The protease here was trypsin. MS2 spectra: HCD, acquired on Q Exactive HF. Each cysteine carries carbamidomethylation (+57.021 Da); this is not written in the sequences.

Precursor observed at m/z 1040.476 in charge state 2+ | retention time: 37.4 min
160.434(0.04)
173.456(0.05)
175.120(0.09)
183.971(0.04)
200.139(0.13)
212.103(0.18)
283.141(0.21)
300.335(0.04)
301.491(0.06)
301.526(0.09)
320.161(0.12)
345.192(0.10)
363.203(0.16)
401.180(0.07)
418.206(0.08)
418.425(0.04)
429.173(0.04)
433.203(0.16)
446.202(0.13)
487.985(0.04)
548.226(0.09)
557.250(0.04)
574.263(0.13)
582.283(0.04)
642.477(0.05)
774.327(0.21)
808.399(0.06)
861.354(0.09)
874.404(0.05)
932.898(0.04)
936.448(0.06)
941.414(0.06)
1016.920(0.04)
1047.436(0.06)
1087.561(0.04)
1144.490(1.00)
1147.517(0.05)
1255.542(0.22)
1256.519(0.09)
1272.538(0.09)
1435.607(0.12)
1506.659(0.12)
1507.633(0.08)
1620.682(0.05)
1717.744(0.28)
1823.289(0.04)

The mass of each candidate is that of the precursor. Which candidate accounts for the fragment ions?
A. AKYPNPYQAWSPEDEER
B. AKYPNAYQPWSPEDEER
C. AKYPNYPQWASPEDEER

B

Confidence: 99%
Peak assignments:
- y1, 175.120
- b2, 200.139
- PN internal, 212.103
- PNA internal, 283.141
- b3-H2O, 345.192
- b3, 363.203
- y3, 433.203
- YPNA internal, 446.202
- y4, 548.226
- PNAYQ internal, 574.263
- y6, 774.327
- b7, 808.399
- y7, 861.354
- b8, 936.448
- y8, 1047.436
- y9, 1144.490
- y10, 1272.538
- y11, 1435.607
- y12, 1506.659
- y13, 1620.682
- y14, 1717.744